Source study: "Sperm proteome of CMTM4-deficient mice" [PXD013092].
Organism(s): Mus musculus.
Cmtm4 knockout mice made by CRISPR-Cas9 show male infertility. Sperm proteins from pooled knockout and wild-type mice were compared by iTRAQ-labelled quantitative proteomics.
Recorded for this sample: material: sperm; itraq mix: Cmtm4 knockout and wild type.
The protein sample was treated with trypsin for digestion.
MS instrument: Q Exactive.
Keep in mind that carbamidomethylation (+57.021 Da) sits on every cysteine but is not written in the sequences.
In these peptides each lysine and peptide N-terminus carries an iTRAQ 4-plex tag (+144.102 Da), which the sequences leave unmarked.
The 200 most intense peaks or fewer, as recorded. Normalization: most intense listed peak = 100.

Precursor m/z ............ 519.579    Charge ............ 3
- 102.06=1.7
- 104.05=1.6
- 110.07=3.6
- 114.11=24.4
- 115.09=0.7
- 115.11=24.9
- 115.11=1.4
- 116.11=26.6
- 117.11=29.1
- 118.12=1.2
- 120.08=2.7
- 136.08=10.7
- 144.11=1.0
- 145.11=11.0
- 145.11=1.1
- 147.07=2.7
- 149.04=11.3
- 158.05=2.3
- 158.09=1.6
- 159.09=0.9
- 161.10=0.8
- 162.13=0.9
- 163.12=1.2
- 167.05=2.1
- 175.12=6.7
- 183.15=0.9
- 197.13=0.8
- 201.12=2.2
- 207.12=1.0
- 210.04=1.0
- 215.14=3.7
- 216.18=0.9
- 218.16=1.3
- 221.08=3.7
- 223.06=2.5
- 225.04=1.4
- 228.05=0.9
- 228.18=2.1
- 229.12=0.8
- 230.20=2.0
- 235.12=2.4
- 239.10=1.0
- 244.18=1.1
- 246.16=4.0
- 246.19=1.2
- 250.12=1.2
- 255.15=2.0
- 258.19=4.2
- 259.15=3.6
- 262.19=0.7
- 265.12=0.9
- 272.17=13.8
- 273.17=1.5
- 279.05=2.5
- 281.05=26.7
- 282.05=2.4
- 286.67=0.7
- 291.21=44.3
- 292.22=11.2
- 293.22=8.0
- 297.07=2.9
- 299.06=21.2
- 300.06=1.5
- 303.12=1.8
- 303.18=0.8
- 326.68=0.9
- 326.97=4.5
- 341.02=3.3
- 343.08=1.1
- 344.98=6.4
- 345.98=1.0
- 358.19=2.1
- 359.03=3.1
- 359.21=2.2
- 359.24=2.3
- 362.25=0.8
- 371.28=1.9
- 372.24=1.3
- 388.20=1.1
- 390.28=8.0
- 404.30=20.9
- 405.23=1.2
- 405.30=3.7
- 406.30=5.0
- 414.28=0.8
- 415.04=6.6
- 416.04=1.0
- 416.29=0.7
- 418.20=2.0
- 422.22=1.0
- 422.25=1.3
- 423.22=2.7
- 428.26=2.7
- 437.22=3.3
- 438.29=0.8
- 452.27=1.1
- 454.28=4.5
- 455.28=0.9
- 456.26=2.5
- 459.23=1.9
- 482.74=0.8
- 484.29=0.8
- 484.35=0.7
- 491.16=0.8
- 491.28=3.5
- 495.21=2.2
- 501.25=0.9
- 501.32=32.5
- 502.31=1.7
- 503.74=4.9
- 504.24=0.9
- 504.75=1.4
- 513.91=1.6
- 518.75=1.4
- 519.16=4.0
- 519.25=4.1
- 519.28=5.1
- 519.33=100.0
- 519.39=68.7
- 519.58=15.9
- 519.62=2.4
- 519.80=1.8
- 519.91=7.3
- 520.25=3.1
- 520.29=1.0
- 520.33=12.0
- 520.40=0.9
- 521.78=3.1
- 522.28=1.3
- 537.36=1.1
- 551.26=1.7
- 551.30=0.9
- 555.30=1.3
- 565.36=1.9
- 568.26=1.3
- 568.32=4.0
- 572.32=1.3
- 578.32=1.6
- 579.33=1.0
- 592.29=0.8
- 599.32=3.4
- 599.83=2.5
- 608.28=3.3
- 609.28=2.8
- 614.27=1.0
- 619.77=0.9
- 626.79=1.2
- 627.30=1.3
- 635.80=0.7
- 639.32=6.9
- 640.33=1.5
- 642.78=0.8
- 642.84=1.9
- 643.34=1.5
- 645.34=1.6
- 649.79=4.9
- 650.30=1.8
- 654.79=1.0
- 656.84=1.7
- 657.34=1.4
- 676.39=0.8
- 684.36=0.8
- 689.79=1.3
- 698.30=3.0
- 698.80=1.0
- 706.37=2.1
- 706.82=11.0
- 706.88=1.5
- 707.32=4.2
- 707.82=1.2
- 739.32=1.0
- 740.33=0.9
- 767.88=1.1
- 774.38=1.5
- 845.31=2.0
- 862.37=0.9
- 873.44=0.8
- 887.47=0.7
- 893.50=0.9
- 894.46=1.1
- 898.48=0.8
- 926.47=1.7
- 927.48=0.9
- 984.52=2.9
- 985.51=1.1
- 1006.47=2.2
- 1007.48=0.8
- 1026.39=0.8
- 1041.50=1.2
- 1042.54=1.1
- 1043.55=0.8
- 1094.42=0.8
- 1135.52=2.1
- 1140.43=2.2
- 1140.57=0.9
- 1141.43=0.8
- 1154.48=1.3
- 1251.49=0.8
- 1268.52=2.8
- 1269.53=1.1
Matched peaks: 102.06 is imm(E) | 104.05 is imm(M) | 114.11 is reporter ion | 115.11 is reporter ion | 115.11 is reporter ion | 116.11 is reporter ion | 117.11 is reporter ion | 118.12 is reporter ion M+1 | 136.08 is imm(Y) | 145.11 is intact tag | 259.15 is b_1 | 291.21 is y_1 | 292.22 is y_1 M+1 | 422.22 is b_2 | 454.28 is y_2 | 503.74 is y_7^2+ | 504.24 is y_7^2+ M+1 | 513.91 is precursor-NH3^3+ | 519.58 is precursor^3+ | 519.91 is precursor^3+ M+1 | 520.25 is precursor^3+ M+2 | 551.26 is b_3 | 551.30 is y_3-NH3 | 568.26 is y_8^2+ | 568.32 is y_3 | 608.28 is b_4 | 649.79 is y_9^2+ | 650.30 is y_9^2+ M+1 | 739.32 is b_5 | 740.33 is b_5 M+1 | 1006.47 is y_7 | 1007.48 is y_7 M+1 | 1135.52 is y_8
Candidate peptides:
  NYEGMIDNYK with a sodium ion in place of a proton (+21.982 Da); the site is not settled 90%
Neutral mass: 1555.715 Da